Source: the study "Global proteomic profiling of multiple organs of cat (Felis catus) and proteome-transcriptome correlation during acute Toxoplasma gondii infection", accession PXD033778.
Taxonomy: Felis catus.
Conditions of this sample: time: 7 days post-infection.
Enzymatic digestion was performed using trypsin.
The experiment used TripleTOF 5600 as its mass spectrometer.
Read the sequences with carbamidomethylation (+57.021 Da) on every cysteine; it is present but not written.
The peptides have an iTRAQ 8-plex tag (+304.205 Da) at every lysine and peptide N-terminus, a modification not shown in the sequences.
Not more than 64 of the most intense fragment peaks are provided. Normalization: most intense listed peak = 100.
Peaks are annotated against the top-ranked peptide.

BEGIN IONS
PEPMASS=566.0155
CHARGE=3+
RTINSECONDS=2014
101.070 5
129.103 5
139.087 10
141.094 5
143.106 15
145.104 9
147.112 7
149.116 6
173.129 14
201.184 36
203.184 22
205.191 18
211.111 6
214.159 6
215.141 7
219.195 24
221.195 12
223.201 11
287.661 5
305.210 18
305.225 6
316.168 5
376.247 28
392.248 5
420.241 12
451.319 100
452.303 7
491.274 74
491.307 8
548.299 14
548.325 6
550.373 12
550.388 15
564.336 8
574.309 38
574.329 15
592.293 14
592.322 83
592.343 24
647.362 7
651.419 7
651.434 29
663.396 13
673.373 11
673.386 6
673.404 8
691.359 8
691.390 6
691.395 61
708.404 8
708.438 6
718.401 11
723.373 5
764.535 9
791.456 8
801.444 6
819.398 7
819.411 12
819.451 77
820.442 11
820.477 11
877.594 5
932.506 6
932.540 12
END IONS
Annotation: {"451.319": "y1", "550.388": "y2", "651.434": "y3", "877.594": "y5", "376.247": "b1", "491.274": "b2", "592.322": "b3", "691.395": "b4", "819.451": "b5", "932.540": "b6", "574.309": "b3-H2O", "673.386": "b4-H2O", "801.444": "b5-H2O", "564.336": "a3", "663.396": "a4", "791.456": "a5", "101.070": "imm. Q", "305.210": "whole tag"}
Possible identities:
- ADTVQLLTVK 99%
Modified residues: only the fixed ones
Molecular formula: C62[13C]14H134N18[15N]2O22
Calculated mass: 1695.0392 Da
Mass error: -8.6 ppm
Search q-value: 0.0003
Protein match: A kinase-anchoring proteins AKAP-5 and AKAP-12 calmodulin (CaM)-binding domain-containing protein (AKAP12, A0ABI7Y1Y1)
Protein's organism: Felis catus
Order not fixed by the main ion series: none